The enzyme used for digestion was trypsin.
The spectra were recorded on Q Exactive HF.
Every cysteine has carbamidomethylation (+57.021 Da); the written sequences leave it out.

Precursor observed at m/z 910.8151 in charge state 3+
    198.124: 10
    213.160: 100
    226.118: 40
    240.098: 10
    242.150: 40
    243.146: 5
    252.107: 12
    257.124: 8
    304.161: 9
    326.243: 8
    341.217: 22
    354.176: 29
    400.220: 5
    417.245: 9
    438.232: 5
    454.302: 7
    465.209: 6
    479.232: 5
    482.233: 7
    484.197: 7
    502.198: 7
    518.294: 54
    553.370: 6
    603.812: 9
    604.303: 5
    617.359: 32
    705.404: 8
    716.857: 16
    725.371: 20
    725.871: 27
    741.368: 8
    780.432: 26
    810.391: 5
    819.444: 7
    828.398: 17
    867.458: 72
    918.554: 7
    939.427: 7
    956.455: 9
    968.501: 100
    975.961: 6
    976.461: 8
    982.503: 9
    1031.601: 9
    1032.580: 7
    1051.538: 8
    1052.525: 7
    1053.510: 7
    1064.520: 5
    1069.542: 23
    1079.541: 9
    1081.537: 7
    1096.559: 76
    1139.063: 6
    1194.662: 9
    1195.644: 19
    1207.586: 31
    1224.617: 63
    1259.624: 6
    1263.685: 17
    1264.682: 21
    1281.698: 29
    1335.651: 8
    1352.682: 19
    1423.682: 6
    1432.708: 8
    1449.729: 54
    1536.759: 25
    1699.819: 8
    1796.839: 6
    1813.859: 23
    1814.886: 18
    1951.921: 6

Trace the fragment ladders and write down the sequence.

The neutral mass of the precursor (m/z 910.8151, 3+) is 2729.423 Da.

The y series goes from the C-terminus, and its starting value is water plus a proton (19.018):
y2 304.161: +285.143 = a gap that could be E + R, or V + W
y3 417.245: +113.084 = L/I
y4 518.294: +101.049 = T
y5 617.359: +99.065 = V
y6 780.432: +163.073 = Y
y7 867.458: +87.026 = S
y8 968.501: +101.043 = T
y9 1096.559: +128.058 = Q
y10 1224.617: +128.058 = Q
y11 1352.682: +128.065 = Q
y12 1449.729: +97.047 = P
y13 1536.759: +87.030 = S
y14 1699.819: +163.060 = Y
y15 1813.859: +114.040 = N
Step from the final y ion to the whole peptide (MH+): 916.57 = an unassigned stretch

We read the b series from the N-terminus, starting from a proton (1.007):
b2 213.160: +212.153 = a gap that could be L/I + V
b3 326.243: +113.083 = L/I
b4 454.302: +128.059 = Q
b5 553.370: +99.068 = V
b(n) 1031.601: +478.231 = an unassigned stretch
b(n) 1194.662: +163.061 = Y
b(n) 1281.698: +87.036 = S

Between the cleavages of b 553.370 and y 1813.859, by the precursor mass: 364.21 = an unassigned stretch

These steps get as far as {212.153}LQV{364.21}NYSPQQQTSYVTL{285.143}, leaving the gaps open. Mass does not tell L from I, so L stands for either.

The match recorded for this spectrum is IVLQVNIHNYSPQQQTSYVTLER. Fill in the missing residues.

IV accounts for the 212.153 gap (calc. 212.152).
NIH accounts for the 364.21 gap (calc. 364.186).
ER accounts for the 285.143 gap (calc. 285.144).
Total: 2729.414 Da calculated, 2729.423 Da from the precursor.

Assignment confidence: confident
Peaks accounted for: {"198.12": "int PQ-28", "213.16": "b2", "226.12": "int PQ", "242.15": "int LQ", "252.11": "int HN", "257.12": "int QQ", "304.16": "y2", "326.24": "b3", "341.22": "int VLQ", "354.18": "int PQQ", "400.22": "y3-17", "417.25": "y3", "454.30": "b4", "479.23": "int NIHN", "482.23": "int PQQQ", "518.29": "y4", "553.37": "b5", "603.81": "y10-18^2+", "604.30": "y10-17^2+", "617.36": "y5", "716.86": "y12-17^2+", "725.37": "y12^2+", "725.87": "y12^2+ isotope", "780.43": "y6", "867.46": "y7", "968.50": "y8", "975.96": "y16^2+", "976.46": "y16^2+ isotope", "1031.60": "b9", "1079.54": "y9-17", "1096.56": "y9", "1139.06": "y19^2+", "1194.66": "b10", "1207.59": "y10-17", "1224.62": "y10", "1259.62": "y21^2+", "1263.69": "b11-18", "1264.68": "b11-17", "1281.70": "b11", "1335.65": "y11-17", "1352.68": "y11", "1432.71": "y12-17", "1449.73": "y12", "1536.76": "y13", "1699.82": "y14", "1796.84": "y15-17", "1813.86": "y15"}